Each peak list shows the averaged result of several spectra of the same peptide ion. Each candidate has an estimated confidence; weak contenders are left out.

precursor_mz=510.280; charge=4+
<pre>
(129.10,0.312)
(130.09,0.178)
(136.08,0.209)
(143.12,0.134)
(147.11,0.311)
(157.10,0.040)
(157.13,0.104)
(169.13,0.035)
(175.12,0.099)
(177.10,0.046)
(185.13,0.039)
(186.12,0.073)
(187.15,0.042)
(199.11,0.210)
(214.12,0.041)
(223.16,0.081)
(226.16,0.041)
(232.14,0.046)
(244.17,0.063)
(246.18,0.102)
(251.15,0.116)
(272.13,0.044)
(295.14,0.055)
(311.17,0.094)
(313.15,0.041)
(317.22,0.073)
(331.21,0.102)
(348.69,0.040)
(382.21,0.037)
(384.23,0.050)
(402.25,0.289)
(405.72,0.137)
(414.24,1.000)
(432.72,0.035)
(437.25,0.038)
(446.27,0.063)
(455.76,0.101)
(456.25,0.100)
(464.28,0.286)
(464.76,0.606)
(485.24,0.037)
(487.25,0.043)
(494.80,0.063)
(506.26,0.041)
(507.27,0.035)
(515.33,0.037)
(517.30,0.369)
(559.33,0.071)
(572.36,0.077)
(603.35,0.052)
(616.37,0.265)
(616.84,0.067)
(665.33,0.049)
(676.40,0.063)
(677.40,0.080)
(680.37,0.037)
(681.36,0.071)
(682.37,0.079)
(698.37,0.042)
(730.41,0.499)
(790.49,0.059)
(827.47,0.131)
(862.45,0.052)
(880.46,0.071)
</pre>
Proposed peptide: GLM[+15.9949]PNPKVGTVTPNVAEAVK
Probability: 0.95
Also possible: none found
Modified residues: oxidation on M3; Elemental formula: C89H152N24O28S; Calculated mass: 2037.0929 Da; From protein: Large ribosomal subunit protein uL1 (rplA, P0A7L0); Taxon: Escherichia coli; Residues the ladder does not order: G1-V11
Peaks accounted for: 129.10 [y1-H2O], 130.09 [y1-NH3], 143.12 [a2], 147.11 [y1], 157.10 [int. VG], 186.12 [int. NV-CO], 199.11 [int. TP], 214.12 [int. NV], 226.16 [int. PK], 246.18 [y2], 272.13 [int. AEA], 295.14 [int. TPN-H2O], 311.17 [int. PNV], 313.15 [int. TPN], 317.22 [y3], 382.21 [int. PNVA], 405.72 [y8-NH3^2+], 414.24 [y8^2+], 437.25 [int. PNPK], 446.27 [y4], 456.25 [y9-NH3^2+], 464.76 [y9^2+], 517.30 [y5], 616.37 [y6], 730.41 [y7], 827.47 [y8]

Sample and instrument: The biological source of the sample is Escherichia coli. The peptide ions were fragmented by HCD.